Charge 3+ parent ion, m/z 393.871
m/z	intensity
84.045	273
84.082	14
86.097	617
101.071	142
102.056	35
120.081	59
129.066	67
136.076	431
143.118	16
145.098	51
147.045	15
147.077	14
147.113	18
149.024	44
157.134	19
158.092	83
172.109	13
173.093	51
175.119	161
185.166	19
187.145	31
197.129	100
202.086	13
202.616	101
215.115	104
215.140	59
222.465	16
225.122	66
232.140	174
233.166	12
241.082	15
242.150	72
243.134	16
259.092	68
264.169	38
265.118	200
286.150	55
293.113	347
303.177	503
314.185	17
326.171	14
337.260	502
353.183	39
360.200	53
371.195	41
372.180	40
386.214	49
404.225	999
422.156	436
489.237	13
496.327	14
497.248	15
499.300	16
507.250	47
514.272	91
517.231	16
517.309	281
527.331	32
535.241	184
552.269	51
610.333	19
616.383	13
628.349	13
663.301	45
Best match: YEELQITAGR, very high, 99%
Elemental formula: C51H82N14O18
Intensity explained: 83%
Bonds covered: 8 of 9
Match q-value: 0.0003
Precursor neutral mass: 1178.591 Da
Order not fixed by the main ion series: Y1-E2
Identified fragments:
175.119  y1
232.140  y2
303.177  y3
404.225  y4
202.616  y4++
517.309  y5
293.113  b2
422.156  b3
535.241  b4
663.301  b5
158.092  y1-NH3
215.115  y2-NH3
286.150  y3-NH3
386.214  y4-H2O
499.300  y5-H2O
314.185  y6-H2O++
517.231  b4-H2O
265.118  a2
129.066  AG internal
145.098  TA-CO internal
173.093  TA internal
187.145  IT-CO internal
197.129  IT-H2O internal
215.140  IT internal
225.122  EL-H2O internal
241.082  EE-H2O internal
242.150  LQ internal
243.134  EL internal
259.092  EE internal
353.183  ELQ-H2O internal
371.195  ELQ internal
84.045  Imm-E-H2O
86.097  Imm-L/I
101.071  Imm-Q
102.056  Imm-E
136.076  Imm-Y

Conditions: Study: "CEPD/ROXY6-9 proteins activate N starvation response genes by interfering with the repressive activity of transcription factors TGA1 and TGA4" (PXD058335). This sample is of Arabidopsis thaliana origin. Conditions of this sample: strain: Col-0; material: root; treatment: biotin 150 µM, 1 h; extract: streptavidin pull-down of biotinylated proteins. Enzyme: trypsin. Spectra from Q Exactive HF. Charge deconvolution was applied to those fragments whose charge was readable.